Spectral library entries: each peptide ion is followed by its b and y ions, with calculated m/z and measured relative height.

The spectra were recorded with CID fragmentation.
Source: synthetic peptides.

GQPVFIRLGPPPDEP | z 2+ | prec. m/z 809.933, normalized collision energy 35
<mz>382.208</mz><i>2</i> "b4"
<mz>457.193</mz><i>3</i> "y4"
<mz>529.277</mz><i>5</i> "b5"
<mz>554.246</mz><i>8</i> "y5"
<mz>619.332</mz><i>2</i> "y11^2+"
<mz>642.361</mz><i>11</i> "b6"
<mz>651.298</mz><i>44</i> "y6"
<mz>687.880</mz><i>9</i> "b13^2+"
<mz>708.320</mz><i>15</i> "y7"
<mz>717.393</mz><i>100</i> "y13^2+"
<mz>752.401</mz><i>60</i> "b14^2+"
<mz>781.422</mz><i>1</i> "y14^2+"
<mz>798.462</mz><i>8</i> "b7"
<mz>821.404</mz><i>4</i> "y8"
<mz>911.546</mz><i>13</i> "b8"
<mz>968.568</mz><i>39</i> "b9"
<mz>977.505</mz><i>22</i> "y9"
<mz>1065.620</mz><i>6</i> "b10"
<mz>1090.589</mz><i>11</i> "y10"
<mz>1162.673</mz><i>2</i> "b11"
<mz>1237.658</mz><i>12</i> "y11"
<mz>1374.753</mz><i>4</i> "b13"
<mz>1433.779</mz><i>6</i> "y13"

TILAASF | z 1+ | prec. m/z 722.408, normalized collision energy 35
<mz>215.139</mz><i>2</i> "b2"
<mz>253.118</mz><i>5</i> "y2"
<mz>324.155</mz><i>2</i> "y3"
<mz>328.223</mz><i>8</i> "b3"
<mz>395.193</mz><i>14</i> "y4"
<mz>399.260</mz><i>23</i> "b4"
<mz>470.297</mz><i>78</i> "b5"
<mz>508.277</mz><i>42</i> "y5"
<mz>557.329</mz><i>100</i> "b6"
<mz>621.361</mz><i>6</i> "y6"

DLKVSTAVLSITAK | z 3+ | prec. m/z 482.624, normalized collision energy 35
<mz>147.113</mz><i>1</i> "y1"
<mz>218.150</mz><i>2</i> "y2"
<mz>229.118</mz><i>2</i> "b2"
<mz>260.160</mz><i>2</i> "y5^2+"
<mz>316.703</mz><i>25</i> "y6^2+"
<mz>319.198</mz><i>6</i> "y3"
<mz>357.213</mz><i>10</i> "b3"
<mz>358.203</mz><i>8</i> "b7^2+"
<mz>366.237</mz><i>20</i> "y7^2+"
<mz>401.755</mz><i>5</i> "y8^2+"
<mz>407.737</mz><i>50</i> "b8^2+"
<mz>432.282</mz><i>17</i> "y4"
<mz>452.279</mz><i>3</i> "y9^2+"
<mz>456.282</mz><i>1</i> "b4"
<mz>464.279</mz><i>100</i> "b9^2+"
<mz>507.795</mz><i>19</i> "b10^2+"
<mz>519.314</mz><i>60</i> "y5"
<mz>543.314</mz><i>1</i> "b5"
<mz>545.329</mz><i>12</i> "y11^2+"
<mz>564.337</mz><i>2</i> "b11^2+"
<mz>609.377</mz><i>9</i> "y12^2+"
<mz>614.861</mz><i>8</i> "b12^2+"
<mz>632.398</mz><i>54</i> "y6"
<mz>644.361</mz><i>5</i> "b6"
<mz>650.380</mz><i>3</i> "b13^2+"
<mz>715.398</mz><i>37</i> "b7"
<mz>731.466</mz><i>12</i> "y7"
<mz>814.467</mz><i>28</i> "b8"

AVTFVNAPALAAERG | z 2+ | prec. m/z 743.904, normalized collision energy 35
<mz>232.140</mz><i>2</i> "y2"
<mz>272.160</mz><i>2</i> "b3"
<mz>361.183</mz><i>4</i> "y3"
<mz>419.229</mz><i>7</i> "b4"
<mz>428.238</mz><i>2</i> "y9^2+"
<mz>432.220</mz><i>13</i> "y4"
<mz>485.259</mz><i>2</i> "y10^2+"
<mz>503.257</mz><i>16</i> "y5"
<mz>518.297</mz><i>17</i> "b5"
<mz>534.793</mz><i>2</i> "y11^2+"
<mz>608.328</mz><i>7</i> "y12^2+"
<mz>616.341</mz><i>9</i> "y6"
<mz>632.340</mz><i>13</i> "b6"
<mz>658.852</mz><i>16</i> "y13^2+"
<mz>687.378</mz><i>11</i> "y7"
<mz>703.377</mz><i>36</i> "b7"
<mz>706.388</mz><i>22</i> "b14^2+"
<mz>708.386</mz><i>5</i> "y14^2+"
<mz>784.431</mz><i>100</i> "y8"
<mz>855.468</mz><i>33</i> "y9"
<mz>871.467</mz><i>3</i> "b9"
<mz>969.511</mz><i>67</i> "y10"
<mz>984.551</mz><i>7</i> "b10"
<mz>1055.588</mz><i>7</i> "b11"
<mz>1068.580</mz><i>18</i> "y11"
<mz>1126.625</mz><i>2</i> "b12"
<mz>1215.648</mz><i>5</i> "y12"
<mz>1255.668</mz><i>2</i> "b13"
<mz>1316.696</mz><i>2</i> "y13"

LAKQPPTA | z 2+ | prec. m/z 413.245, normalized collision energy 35
<mz>185.128</mz><i>32</i> "b2"
<mz>191.103</mz><i>3</i> "y2"
<mz>288.155</mz><i>9</i> "y3"
<mz>313.223</mz><i>10</i> "b3"
<mz>318.197</mz><i>5</i> "b6^2+"
<mz>356.703</mz><i>9</i> "y7^2+"
<mz>368.721</mz><i>57</i> "b7^2+"
<mz>385.208</mz><i>56</i> "y4"
<mz>441.282</mz><i>49</i> "b4"
<mz>513.267</mz><i>7</i> "y5"
<mz>538.335</mz><i>11</i> "b5"
<mz>635.388</mz><i>3</i> "b6"
<mz>641.362</mz><i>100</i> "y6"
<mz>712.399</mz><i>29</i> "y7"
<mz>736.435</mz><i>4</i> "b7"

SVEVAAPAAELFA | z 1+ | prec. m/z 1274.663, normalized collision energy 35
<mz>557.293</mz><i>4</i> "b6"
<mz>718.377</mz><i>51</i> "y7"
<mz>725.383</mz><i>3</i> "b8"
<mz>789.414</mz><i>21</i> "y8"
<mz>796.420</mz><i>10</i> "b9"
<mz>860.451</mz><i>2</i> "y9"
<mz>925.463</mz><i>25</i> "b10"
<mz>959.520</mz><i>3</i> "y10"
<mz>1038.547</mz><i>69</i> "b11"
<mz>1088.562</mz><i>3</i> "y11"
<mz>1185.615</mz><i>100</i> "b12"
<mz>1187.631</mz><i>3</i> "y12"

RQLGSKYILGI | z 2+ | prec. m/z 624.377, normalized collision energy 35
<mz>285.167</mz><i>16</i> "b2"
<mz>302.207</mz><i>20</i> "y3"
<mz>398.251</mz><i>36</i> "b3"
<mz>415.292</mz><i>5</i> "y4"
<mz>417.235</mz><i>18</i> "b7^2+"
<mz>455.272</mz><i>18</i> "b4"
<mz>473.777</mz><i>70</i> "b8^2+"
<mz>530.319</mz><i>100</i> "b9^2+"
<mz>542.305</mz><i>52</i> "b5"
<mz>546.327</mz><i>5</i> "y10^2+"
<mz>558.830</mz><i>57</i> "b10^2+"
<mz>578.355</mz><i>11</i> "y5"
<mz>670.399</mz><i>43</i> "b6"
<mz>706.450</mz><i>2</i> "y6"
<mz>833.463</mz><i>32</i> "b7"
<mz>850.503</mz><i>5</i> "y8"
<mz>946.547</mz><i>82</i> "b8"
<mz>1091.646</mz><i>2</i> "y10"